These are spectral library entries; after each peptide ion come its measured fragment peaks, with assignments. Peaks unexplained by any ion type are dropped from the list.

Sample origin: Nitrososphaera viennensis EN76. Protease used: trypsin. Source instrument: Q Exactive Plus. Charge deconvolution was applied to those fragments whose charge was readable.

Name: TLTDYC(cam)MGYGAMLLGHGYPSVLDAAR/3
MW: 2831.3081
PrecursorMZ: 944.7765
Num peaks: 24
197.127 39 b2-H2O+
215.139 999 b2+
217.082 128 internal TD
316.185 94 b3+
317.194 466 y3+
324.101 64 internal YC(cam)
349.149 45 internal GYGA
413.203 63 b4-H2O+
431.213 163 b4+
540.176 52 internal TDYC(cam)
545.307 64 y5+
593.297 82 y11++
828.459 835 y8+
991.524 81 y9+
1048.543 923 y10+
1185.601 229 y11+
1201.546 116 y22++
1242.620 852 y12+
1355.703 285 y13+
1727.885 155 y17+
1947.976 596 y19+
2079.007 184 y20+
2239.043 480 y21+
2618.186 184 y24+
Confidence in the match: 99%

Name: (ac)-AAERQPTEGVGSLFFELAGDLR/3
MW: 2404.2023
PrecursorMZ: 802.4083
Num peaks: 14
288.202 742 y2+
460.252 464 y4+
531.288 170 y5+
598.295 319 b5+
644.368 128 y6+
773.423 500 y7+
920.477 563 y8+
982.464 157 b9+
1053.532 137 a10+
1067.547 999 y9+
1081.539 156 b10+
1207.584 292 b12-H2O+
1225.582 152 b12+
1338.658 217 b13+
Confidence in the match: 99%

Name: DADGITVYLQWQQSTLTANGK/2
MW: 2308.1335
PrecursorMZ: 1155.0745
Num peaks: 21
187.071 101 b2+
201.123 90 internal TV
204.134 99 y2+
318.177 478 y3+
359.120 491 b4+
389.214 346 y4+
472.203 197 b5+
490.263 359 y5+
555.240 173 b6-H2O+
603.346 66 y6+
654.311 430 b7-H2O+
704.397 139 y7+
791.422 97 y8+
919.491 68 y9+
1030.507 105 y10-NH3+
1047.548 144 y10+
1233.626 629 y11+
1344.671 157 y12-NH3+
1474.766 365 y13+
1637.832 999 y14+
1837.924 93 y16+
Confidence in the match: 99%